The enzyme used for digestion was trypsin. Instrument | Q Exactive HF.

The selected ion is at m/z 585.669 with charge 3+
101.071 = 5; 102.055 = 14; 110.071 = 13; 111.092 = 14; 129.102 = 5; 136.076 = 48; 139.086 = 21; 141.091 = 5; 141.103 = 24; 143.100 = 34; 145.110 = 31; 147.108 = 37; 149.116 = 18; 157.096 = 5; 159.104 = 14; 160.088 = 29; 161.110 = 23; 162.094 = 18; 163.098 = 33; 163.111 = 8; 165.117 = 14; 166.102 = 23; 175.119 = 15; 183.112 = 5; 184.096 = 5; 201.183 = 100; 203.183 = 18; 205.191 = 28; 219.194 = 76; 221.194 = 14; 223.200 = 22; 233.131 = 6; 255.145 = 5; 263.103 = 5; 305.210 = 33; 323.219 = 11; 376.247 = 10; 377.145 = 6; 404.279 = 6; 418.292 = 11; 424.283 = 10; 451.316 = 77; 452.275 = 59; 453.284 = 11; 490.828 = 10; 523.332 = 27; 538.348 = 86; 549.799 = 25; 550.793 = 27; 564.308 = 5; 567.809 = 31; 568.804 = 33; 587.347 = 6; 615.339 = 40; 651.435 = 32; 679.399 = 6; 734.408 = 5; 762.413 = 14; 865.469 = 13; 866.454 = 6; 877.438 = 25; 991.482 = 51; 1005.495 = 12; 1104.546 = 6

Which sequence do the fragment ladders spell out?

From precursor m/z 585.669 and charge 3+, the neutral mass comes to 1753.985 Da.

y ladder from the C-terminus, baseline water + proton = 19.018:
y1 451.316: +432.298 = K(+304.21)
y2 538.348: +87.032 = S
y3 651.435: +113.087 = L/I
Interval from the last y ion to the full peptide (MH+): 1103.56 = a gap of unknown composition

Here is the b series, read from the N-terminus and starting from a proton (1.007):
b1 452.275: +451.268 = F with the terminal +304.21
b2 615.339: +163.064 = Y
b3 762.413: +147.074 = F
b4 877.438: +115.025 = D
b5 991.482: +114.044 = N

Between the cleavages of b 991.482 and y 651.435, by the precursor mass: 113.08 = L/I

The peptide that matches is (itraq8)-FYFDNLLSK(itraq8), with a calculated mass of 1753.986 Da. The steps do not tell L from I, so the letters chosen there are not shown by the ladders.

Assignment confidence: 99%
Peak annotations: 451.316 = y1; 538.348 = y2; 651.435 = y3; 452.275 = b1; 615.339 = b2; 762.413 = b3; 877.438 = b4; 991.482 = b5; 1104.546 = b6; 424.283 = a1; 587.347 = a2; 734.408 = a3; 377.145 = internal FDN; 136.076 = imm Y; 305.210 = intact tag